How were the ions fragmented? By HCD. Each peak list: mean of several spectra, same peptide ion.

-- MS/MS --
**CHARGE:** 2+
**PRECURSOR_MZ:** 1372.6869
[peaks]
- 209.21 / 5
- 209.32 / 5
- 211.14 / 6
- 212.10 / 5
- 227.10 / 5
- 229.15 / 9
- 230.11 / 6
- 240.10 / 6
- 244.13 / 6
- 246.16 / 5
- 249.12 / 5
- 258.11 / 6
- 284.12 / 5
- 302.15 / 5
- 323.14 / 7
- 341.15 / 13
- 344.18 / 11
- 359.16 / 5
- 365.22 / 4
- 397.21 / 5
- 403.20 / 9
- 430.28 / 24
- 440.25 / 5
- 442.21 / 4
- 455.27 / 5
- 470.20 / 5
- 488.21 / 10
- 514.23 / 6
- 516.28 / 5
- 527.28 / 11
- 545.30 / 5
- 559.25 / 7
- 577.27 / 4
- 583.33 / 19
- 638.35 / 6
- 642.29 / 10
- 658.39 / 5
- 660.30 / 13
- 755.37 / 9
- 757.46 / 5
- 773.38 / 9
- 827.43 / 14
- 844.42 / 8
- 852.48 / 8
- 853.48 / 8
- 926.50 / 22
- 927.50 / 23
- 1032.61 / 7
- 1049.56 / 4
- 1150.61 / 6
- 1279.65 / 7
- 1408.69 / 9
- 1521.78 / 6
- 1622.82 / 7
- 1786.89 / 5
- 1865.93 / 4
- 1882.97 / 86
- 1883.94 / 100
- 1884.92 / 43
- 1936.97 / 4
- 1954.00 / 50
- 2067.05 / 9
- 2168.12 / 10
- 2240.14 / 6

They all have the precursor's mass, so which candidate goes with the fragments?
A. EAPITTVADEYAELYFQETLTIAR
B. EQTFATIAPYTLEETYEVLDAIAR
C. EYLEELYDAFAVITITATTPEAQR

Final answer: B, EQTFATIAPYTLEETYEVLDAIAR. Matching b and y ions: 1 for A, 18 for B and 0 for C.

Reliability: 0.99
Annotated peaks:
1883.94 y16 M+1
1882.97 y16
1954.00 y17
1884.92 y16 M+2
430.28 y4
341.15 b3-H2O
660.30 b6-H2O
527.28 y5-H2O
344.18 int(TLE)
488.21 b4-H2O
2168.12 y19
773.38 b7-H2O
2067.05 y18
1408.69 y12
844.42 b8-H2O
559.25 b5-H2O
1622.82 y14
1279.65 y11
1150.61 y10
258.11 b2
1521.78 y13
240.10 b2-H2O
230.11 a2
359.16 b3
757.46 y7
249.12 int(TF)
658.39 y6
545.30 y5
246.16 y2
1936.97 y17-NH3
1865.93 y16-NH3
577.27 b5
1049.56 y9